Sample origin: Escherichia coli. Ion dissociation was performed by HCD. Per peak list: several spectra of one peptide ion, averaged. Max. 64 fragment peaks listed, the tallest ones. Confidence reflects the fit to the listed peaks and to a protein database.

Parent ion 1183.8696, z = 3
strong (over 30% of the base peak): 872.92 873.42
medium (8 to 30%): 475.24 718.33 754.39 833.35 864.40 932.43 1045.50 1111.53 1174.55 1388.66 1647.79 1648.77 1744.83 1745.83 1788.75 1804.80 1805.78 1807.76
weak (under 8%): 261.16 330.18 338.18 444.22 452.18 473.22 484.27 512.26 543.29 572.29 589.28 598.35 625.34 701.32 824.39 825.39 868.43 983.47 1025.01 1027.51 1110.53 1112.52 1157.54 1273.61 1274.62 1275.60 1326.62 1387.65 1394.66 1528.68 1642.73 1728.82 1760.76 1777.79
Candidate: LFNHLENN[Deamidated]QSQSN[Deamidated]GGYPPYNVELVDENHYR
Confidence: 90%
Not ruled out: LFNHLEN[Deamidated]NQSQSN[Deamidated]GGYPPYNVELVDENHYR, probability 5%
Too few site-determining ions to place the modification firmly.
PTMs: deamidation on N8 and deamidation on N13
Elemental formula: C155H221N43O54
Intensity explained: 85%
Backbone bonds with an ion: 22 of 29
Protein match: Small heat shock protein IbpA (ibpA, P0C054)
Taxon: Escherichia coli
Residues the ladder does not order: L1-F2, N3-H4, S10-Q11, S12-N13, P18-Y19, Y29-R30
What each peak is under the best match: 338.18 (y2), 475.24 (y3), 589.28 (y4), 718.33 (y5), 833.35 (y6), 932.43 (y7), 1045.50 (y8), 1174.55 (y9), 1273.61 (y10), 1387.65 (y11), 1647.79 (y13), 824.39 (y13 2+), 1744.83 (y14), 872.92 (y14 2+), 1112.52 (y19 2+), 261.16 (b2), 512.26 (b4), 625.34 (b5), 754.39 (b6), 868.43 (b7), 983.47 (b8), 1111.53 (b9), 1326.62 (b11), 1528.68 (b13), 1642.73 (b15), 1805.78 (b16), 1027.51 (y8-H2O), 1157.54 (y9-NH3), 864.40 (y14-NH3 2+), 1788.75 (b16-NH3), 484.27 (a4), 1777.79 (a16), 873.42 (y14 2+ 13C), 1274.62 (y10 13C), 1388.66 (y11 13C), 1648.77 (y13 13C), 1745.83 (y14 13C)